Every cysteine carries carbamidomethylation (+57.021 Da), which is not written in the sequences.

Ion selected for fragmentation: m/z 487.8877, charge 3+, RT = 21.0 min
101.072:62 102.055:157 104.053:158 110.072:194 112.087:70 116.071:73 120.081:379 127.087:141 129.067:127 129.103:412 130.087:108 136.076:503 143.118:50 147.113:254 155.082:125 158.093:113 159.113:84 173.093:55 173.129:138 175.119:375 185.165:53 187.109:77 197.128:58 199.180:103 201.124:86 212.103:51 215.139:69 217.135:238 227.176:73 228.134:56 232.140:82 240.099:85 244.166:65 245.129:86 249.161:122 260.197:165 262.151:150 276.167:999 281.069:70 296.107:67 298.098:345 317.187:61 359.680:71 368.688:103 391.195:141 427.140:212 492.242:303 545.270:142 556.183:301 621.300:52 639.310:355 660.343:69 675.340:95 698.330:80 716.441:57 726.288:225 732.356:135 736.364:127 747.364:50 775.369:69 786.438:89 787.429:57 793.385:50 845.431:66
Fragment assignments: 102.055: immonium E | 110.072: immonium H | 112.087: immonium R-NH3 | 120.081: immonium F | 127.087: int. GP-CO | 155.082: int. GP | 158.093: y1-NH3 | 175.119: y1 | 217.135: int. PF-CO | 245.129: int. PF | 276.167: y2 | 298.098: b2 | 359.680: y6-H2O++ | 368.688: y6++ | 391.195: y3 | 427.140: b3 | 492.242: y4 | 556.183: b4 | 621.300: y5-H2O | 639.310: y5 | 726.288: b6 | 736.364: y6 | 775.369: y7-H2O | 793.385: y7
Sequence: CHEEIGPFTDTR (prob. 99%)
Modifications: only the fixed ones
Molecular formula: C61H92N18O22S
Theoretical neutral mass: 1460.6354 Da
Precursor mass error: +4.0 ppm
Matched intensity: 55%
Bond coverage: 10 of 11
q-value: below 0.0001
Precursor neutral mass: 1460.641 Da
Order taken from the database: C1-H2

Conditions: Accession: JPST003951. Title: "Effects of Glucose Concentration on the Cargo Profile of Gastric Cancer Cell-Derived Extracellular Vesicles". Derived from Mus musculus. The sample: strain: GAN-KP gastric cancer cells; material: extracellular vesicles from conditioned medium. Digestion protease: trypsin. Spectra from Q Exactive.